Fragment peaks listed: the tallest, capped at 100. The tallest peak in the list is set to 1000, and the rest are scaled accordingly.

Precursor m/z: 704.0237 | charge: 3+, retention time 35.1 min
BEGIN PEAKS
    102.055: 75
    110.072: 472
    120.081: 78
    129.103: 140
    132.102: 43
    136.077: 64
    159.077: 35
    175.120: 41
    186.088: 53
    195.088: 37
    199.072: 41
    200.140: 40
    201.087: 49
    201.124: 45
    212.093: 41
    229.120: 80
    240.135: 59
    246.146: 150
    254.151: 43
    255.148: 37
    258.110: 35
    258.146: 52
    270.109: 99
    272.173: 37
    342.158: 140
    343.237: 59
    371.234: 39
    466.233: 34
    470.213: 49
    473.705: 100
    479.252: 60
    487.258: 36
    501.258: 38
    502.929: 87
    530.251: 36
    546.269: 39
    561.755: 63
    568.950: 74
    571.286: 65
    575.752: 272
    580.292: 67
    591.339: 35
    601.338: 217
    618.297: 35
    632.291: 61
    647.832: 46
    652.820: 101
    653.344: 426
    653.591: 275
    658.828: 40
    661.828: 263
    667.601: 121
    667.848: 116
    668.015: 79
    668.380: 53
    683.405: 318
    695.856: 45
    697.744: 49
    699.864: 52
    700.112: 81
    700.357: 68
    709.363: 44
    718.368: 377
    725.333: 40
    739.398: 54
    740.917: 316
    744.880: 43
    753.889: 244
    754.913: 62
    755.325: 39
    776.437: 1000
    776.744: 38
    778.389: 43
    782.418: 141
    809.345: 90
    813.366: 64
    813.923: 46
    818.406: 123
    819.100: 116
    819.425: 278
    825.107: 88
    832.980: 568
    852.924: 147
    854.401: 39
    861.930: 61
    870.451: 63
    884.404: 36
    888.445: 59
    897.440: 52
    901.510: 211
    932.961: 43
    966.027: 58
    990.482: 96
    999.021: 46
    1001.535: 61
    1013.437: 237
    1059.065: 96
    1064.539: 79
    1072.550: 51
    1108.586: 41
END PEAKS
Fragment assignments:
| m/z | ion |
|---|---|
| 132.102 | y1 |
| 246.146 | y2 |
| 501.258 | b10^2 |
| 1072.550 | b11 |
| 580.292 | b12^2 |
| 661.828 | b13^2 |
| 718.368 | b14^2 |
| 753.889 | b15^2 |
| 818.406 | b16^2 |
| 861.930 | b17^2 |
| 897.440 | b18^2 |
| 932.961 | b19^2 |
| 229.120 | y2-17 |
| 571.286 | b12-18^2 |
| 652.820 | b13-18^2 |
| 709.363 | b14-18^2 |
| 744.880 | b15-18^2 |
| 852.924 | b17-18^2 |
| 888.445 | b18-18^2 |
| 102.055 | imm. E |
| 136.077 | imm. Y |
Match: KGM(ox)KPTADGVASYLAESAANL
ID confidence: confident
Calculated monoisotopic mass: 2109.0412 Da
Explained intensity: 20%
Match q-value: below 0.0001
Protein: Thioredoxin peroxidase (DVU_2247, Q729V1)
Protein positions: 184-204
Protein's organism: Nitratidesulfovibrio vulgaris

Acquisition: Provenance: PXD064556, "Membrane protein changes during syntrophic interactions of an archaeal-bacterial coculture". The study's record names Nitratidesulfovibrio vulgaris str. Hildenborough and Methanococcus maripaludis S2. Sample details: material: whole cells; medium: CCMA medium, anaerobic, 37 °C; time: stationary phase. Proteolysis was carried out with trypsin. The fragmentation method was HCD, and the measurements were made on Orbitrap Exploris 480.